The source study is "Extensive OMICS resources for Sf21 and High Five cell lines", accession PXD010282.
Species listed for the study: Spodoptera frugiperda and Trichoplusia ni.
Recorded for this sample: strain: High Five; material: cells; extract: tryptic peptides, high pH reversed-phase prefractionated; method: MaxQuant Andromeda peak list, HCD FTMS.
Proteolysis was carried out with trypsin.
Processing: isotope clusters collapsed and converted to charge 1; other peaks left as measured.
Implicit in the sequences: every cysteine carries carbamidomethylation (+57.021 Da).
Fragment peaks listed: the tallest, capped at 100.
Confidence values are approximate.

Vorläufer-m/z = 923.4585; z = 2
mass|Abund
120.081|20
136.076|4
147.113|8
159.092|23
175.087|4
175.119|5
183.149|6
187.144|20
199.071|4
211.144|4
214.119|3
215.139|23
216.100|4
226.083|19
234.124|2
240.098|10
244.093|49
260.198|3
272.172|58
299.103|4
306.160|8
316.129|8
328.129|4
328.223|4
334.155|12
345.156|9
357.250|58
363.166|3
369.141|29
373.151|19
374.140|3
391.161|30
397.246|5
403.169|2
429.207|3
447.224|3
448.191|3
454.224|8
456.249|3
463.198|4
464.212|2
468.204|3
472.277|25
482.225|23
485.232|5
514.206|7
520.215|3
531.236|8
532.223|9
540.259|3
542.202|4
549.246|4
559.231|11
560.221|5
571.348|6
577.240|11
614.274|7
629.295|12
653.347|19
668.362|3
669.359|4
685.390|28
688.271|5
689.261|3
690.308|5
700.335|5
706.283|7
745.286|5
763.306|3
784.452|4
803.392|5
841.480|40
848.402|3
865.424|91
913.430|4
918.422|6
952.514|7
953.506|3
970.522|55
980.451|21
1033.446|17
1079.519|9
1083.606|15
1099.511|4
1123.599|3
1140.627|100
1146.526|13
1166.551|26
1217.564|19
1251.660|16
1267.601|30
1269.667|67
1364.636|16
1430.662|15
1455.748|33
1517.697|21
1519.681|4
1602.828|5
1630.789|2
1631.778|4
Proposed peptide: ENFWEGIEGVNVDPIK
Chance of being right: 99%
Calculated monoisotopic mass: 1844.8945 Da
Mass error: +4.3 ppm
Protein: Polyglutamine-binding protein 1 (LOC113504893, A0A7E5WR25)
Residues: 54-69
Peak identities: 120.081 = F immonium, 147.113 = y1, 159.092 = W immonium, 183.149 = internal PI-CO, 211.144 = internal PI, 214.119 = internal VN, 216.100 = a2, 226.083 = b2-H2O, 244.093 = b2, 260.198 = y2, 306.160 = internal FW-CO, 316.129 = internal WE, 334.155 = internal FW, 357.250 = y3, 363.166 = a3, 373.151 = b3-H2O, 391.161 = b3, 463.198 = internal FWE, 472.277 = y4, 549.246 = a4, 559.231 = b4-H2O, 560.221 = b4-NH3, 571.348 = y5, 577.240 = b4, 668.362 = y6-NH3, 685.390 = y6, 688.271 = b5-H2O, 689.261 = b5-NH3, 706.283 = b5, 763.306 = b6, 784.452 = y7, 841.480 = y8, 952.514 = y9-H2O, 970.522 = y9, 1083.606 = y10, 1123.599 = y11-NH3, 1140.627 = y11, 1251.660 = y12-H2O, 1269.667 = y12, 1455.748 = y13, 1602.828 = y14